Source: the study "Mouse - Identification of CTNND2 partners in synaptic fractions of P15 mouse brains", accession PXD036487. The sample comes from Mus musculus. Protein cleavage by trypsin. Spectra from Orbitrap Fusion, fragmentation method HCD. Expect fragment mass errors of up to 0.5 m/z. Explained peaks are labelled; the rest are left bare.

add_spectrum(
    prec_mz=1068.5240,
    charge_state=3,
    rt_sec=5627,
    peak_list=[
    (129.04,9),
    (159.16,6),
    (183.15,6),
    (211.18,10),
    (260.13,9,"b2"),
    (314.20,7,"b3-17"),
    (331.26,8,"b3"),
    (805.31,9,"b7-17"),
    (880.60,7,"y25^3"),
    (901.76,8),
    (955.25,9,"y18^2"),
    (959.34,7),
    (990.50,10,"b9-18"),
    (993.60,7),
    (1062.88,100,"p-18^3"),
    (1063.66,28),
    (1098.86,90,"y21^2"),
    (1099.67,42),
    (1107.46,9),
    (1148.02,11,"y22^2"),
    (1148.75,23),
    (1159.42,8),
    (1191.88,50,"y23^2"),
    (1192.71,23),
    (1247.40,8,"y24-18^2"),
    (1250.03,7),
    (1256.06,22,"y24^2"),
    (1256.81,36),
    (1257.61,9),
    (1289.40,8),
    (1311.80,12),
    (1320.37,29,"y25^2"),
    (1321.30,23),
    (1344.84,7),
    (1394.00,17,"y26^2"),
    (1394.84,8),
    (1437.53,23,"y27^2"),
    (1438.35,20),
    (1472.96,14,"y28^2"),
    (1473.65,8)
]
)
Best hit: QMASFQESVGETSSQSVVVAVDRIFTGSTR
Posterior probability: 90%
Modified residues: none
Chemical formula: C135H219N39O49S
Monoisotopic mass: 3202.5565 Da
Error: -2.0 ppm
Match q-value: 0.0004
From protein: Brefeldin A-inhibited guanine nucleotide-exchange protein 2 (Arfgef2, A2A5R2)
Organism: Mus musculus